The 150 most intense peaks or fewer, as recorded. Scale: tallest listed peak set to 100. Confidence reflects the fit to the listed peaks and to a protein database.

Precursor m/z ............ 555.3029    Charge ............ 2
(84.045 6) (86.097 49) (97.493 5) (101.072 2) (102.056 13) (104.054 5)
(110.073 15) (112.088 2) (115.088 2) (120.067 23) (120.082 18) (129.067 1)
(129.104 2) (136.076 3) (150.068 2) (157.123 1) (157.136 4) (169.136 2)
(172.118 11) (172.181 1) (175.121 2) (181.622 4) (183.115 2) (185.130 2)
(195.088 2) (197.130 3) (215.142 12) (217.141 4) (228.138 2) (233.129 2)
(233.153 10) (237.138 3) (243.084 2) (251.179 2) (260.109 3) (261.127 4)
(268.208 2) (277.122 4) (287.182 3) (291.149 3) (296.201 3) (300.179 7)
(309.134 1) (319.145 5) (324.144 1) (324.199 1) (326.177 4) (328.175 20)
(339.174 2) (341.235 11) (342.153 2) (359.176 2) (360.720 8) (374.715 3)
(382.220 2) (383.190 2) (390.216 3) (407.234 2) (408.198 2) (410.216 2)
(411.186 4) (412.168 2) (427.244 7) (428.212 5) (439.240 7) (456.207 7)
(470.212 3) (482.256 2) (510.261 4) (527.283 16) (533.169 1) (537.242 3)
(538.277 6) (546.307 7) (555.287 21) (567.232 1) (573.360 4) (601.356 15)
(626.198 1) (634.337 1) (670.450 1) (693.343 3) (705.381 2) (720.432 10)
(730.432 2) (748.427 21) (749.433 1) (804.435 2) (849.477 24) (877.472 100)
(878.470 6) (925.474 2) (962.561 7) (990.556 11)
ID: ALRPYFELT (confidence 98%)
Modified residues: none
Formula: C53H80N12O14
Monoisotopic mass: 1108.5917 Da
Mass error: -0.4 ppm
Bond coverage: 6 of 8
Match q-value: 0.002
Precursor neutral mass: 1108.591 Da
Cleavage: one end was not made by the enzyme
Stretches of unproven order: A1-L2, P4-Y5
Fragment ions: imm. E-H2O at 84.05; imm. L/I at 86.10; y1-H2O at 102.06; imm. R-NH3 at 112.09; y1 at 120.07; imm. F at 120.08; imm. Y at 136.08; a2 at 157.14; b2 at 185.13; y2-H2O at 215.14; y2 at 233.15; PY internal at 261.13; FE internal at 277.12; b3 at 341.24; b6²⁺ at 374.72; PYF internal at 408.20; b7²⁺ at 439.24; PYFE internal at 537.24; prec-H2O²⁺ at 546.31; a5 at 573.36; b5 at 601.36; a6 at 720.43; b6 at 748.43; b6+i at 749.43; a7 at 849.48; b7 at 877.47; b7+i at 878.47; a8 at 962.56; b8 at 990.56

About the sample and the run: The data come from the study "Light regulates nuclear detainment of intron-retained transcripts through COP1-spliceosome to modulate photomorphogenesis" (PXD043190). The sample is from Arabidopsis thaliana. The sample was digested using trypsin. Instrument: Orbitrap Fusion (fragmentation by HCD).